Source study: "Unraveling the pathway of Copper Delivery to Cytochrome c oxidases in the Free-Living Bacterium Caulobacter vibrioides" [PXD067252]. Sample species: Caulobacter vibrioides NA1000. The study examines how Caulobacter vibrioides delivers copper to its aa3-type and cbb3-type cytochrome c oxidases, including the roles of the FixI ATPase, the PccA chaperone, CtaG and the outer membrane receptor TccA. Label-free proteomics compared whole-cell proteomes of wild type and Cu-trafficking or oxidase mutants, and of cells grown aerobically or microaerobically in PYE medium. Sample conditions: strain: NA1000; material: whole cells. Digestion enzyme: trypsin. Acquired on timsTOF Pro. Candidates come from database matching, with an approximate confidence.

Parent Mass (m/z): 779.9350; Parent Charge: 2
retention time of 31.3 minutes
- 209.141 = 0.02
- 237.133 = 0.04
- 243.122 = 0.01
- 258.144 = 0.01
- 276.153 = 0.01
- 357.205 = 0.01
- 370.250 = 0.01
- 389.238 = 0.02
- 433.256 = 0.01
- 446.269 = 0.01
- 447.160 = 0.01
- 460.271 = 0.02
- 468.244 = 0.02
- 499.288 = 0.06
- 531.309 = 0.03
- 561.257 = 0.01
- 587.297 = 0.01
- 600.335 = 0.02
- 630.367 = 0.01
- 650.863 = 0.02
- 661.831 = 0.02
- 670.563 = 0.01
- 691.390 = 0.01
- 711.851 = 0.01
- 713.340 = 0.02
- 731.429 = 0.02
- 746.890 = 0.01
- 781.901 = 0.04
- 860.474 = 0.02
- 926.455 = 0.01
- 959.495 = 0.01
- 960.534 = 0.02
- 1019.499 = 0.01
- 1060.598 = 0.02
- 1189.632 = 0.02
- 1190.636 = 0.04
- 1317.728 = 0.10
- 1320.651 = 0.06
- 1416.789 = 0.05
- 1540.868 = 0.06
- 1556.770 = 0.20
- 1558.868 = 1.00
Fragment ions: 258.144 = y2-H2O, 276.153 = y2, 370.250 = b4, 389.238 = y3, 460.271 = y4, 499.288 = b5, 531.309 = y5, 600.335 = b6, 650.863 = y12-NH3²⁺, 731.429 = y7, 860.474 = y8, 1060.598 = y10, 1189.632 = y11, 1317.728 = y12, 1416.789 = y13, 1558.868 = p
Peptide candidates:
1) AAVKETVETVAALEK [0.99]
Modifications: none; Formula: C68H119N17O24; Monoisotopic mass: 1557.8614 Da; Mass error: -3.8 ppm; Matched intensity: 67%; Bonds covered: 11 of 14; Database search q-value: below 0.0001; Protein's organism: Caulobacter vibrioides; Observed mass: 1557.855 Da; Stretches of unproven order: T9-V10, E14-K15